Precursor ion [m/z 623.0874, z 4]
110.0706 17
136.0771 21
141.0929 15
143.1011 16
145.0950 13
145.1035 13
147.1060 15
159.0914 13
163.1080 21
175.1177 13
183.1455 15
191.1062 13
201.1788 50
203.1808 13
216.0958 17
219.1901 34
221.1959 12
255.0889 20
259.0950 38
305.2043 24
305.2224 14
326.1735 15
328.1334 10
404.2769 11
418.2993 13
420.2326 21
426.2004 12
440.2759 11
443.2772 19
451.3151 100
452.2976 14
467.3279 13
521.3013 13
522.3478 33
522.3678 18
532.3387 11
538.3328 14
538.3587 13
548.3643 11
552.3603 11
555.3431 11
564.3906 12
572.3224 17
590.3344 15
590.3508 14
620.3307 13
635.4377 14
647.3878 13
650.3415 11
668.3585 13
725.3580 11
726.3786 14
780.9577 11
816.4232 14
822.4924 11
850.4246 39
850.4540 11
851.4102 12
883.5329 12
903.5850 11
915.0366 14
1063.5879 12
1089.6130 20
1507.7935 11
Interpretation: [iTRAQ8plex]-PSTMEITNVTEFEAIAK[iTRAQ8plex], probability 90%
Matched intensity: 18%; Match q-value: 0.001; Measured neutral mass: 2488.320 Da; Residues whose order the peaks leave open: P1-T3, M4-E5, I6-A14
What each peak is: 451.3151 -> y1; 850.4246 -> b5; 522.3478 -> y2; 635.4377 -> y3; 590.3508 -> b3

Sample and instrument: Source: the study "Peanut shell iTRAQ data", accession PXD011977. Sample: Arachis hypogaea. Recorded for this sample: run type: fraction series; material: shell; extract: high-pH reversed-phase peptide fraction; itraq channels: mixed treatment conditions. The protease here was trypsin. Acquisition instrument: TripleTOF 5600.